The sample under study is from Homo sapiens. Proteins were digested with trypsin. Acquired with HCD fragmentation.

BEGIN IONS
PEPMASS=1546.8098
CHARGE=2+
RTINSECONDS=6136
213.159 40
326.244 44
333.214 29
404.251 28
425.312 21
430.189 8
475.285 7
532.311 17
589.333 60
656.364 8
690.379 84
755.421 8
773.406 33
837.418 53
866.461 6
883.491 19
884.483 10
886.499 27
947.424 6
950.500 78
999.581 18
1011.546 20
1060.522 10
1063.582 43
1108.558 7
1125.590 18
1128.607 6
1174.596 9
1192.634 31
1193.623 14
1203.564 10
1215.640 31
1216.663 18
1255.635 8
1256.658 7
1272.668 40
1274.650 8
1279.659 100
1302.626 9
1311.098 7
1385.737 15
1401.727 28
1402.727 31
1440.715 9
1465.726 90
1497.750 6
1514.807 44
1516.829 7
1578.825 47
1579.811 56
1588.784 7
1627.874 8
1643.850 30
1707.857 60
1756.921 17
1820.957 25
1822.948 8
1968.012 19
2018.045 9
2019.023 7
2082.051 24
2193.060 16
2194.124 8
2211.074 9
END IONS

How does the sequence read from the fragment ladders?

The precursor has m/z 1546.8098 and charge 2+, which gives a neutral mass of 3091.605 Da.

y series, read from the C-terminus, starting from water plus a proton (19.018):
y(n) 333.214: +314.196 = an unresolved gap
y(n) 404.251: +71.037 = A
y(n) 475.285: +71.034 = A
y(n) 532.311: +57.026 = G
y(n) 589.333: +57.022 = G
y(n) 690.379: +101.046 = T
y(n) 837.418: +147.039 = M(+15.99)
y(n) 950.500: +113.082 = L/I
y(n) 1063.582: +113.082 = L/I
y(n) 1192.634: +129.052 = E
y(n) 1279.659: +87.025 = S
y(n) 1465.726: +186.067 = W
y(n) 1578.825: +113.099 = L/I
y(n) 1707.857: +129.032 = E
y(n) 1820.957: +113.100 = L/I
y(n) 1968.012: +147.055 = F
y(n) 2082.051: +114.039 = N
Mass difference, last y ion to MH+: 1010.56 = an unresolved gap

Series: b; read from: N-terminus; start: a proton (1.007):
b2 213.159: +212.152 = a gap, perhaps L/I + V
b3 326.244: +113.085 = L/I
b4 425.312: +99.068 = V
b(n) 755.421: +330.109 = an unresolved gap
b(n) 883.491: +128.070 = Q
b(n) 1011.546: +128.055 = Q
b(n) 1125.590: +114.044 = N
b(n) 1272.668: +147.078 = F
b(n) 1385.737: +113.069 = L/I
b(n) 1627.874: +242.137 = a gap, perhaps E + L/I, or K + N

Together the steps give <gap 212.152>LV<gap 330.109>QQNFLELWSELLM(ox)TGGAA<gap 314.196>, with each open stretch written as its mass. L stands for leucine or isoleucine, which have the same mass.

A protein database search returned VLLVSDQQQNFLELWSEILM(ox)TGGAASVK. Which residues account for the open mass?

VL weighs 212.152, for the gap of 212.152.
SDQ weighs 330.118, for the gap of 330.109.
SVK weighs 314.195, for the gap of 314.196.
Its calculated mass is 3091.590 Da, and the precursor gives 3091.605.

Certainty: 99%
Interpreted peaks:
- b(2), 213.159
- b(3), 326.244
- y(3), 333.214
- y(4), 404.251
- b(4), 425.312
- y(5), 475.285
- y(6), 532.311
- y(7), 589.333
- y(8), 690.379
- b(7), 755.421
- y(9), 837.418
- b(8)-NH3, 866.461
- b(8), 883.491
- y(10)-CH4SO, 886.499
- y(10), 950.500
- y(11)-CH4SO, 999.581
- b(9), 1011.546
- y(11), 1063.582
- b(10)-NH3, 1108.558
- b(10), 1125.590
- y(12), 1192.634
- b(11)-NH3, 1255.635
- b(11), 1272.668
- y(13), 1279.659
- b(12), 1385.737
- y(26) 2+, 1440.715
- y(14), 1465.726
- b(13)-NH3, 1497.750
- b(13), 1514.807
- y(15), 1578.825
- b(14), 1627.874
- y(16), 1707.857
- y(17), 1820.957
- y(18), 1968.012
- y(19), 2082.051
- y(20)-NH3, 2193.060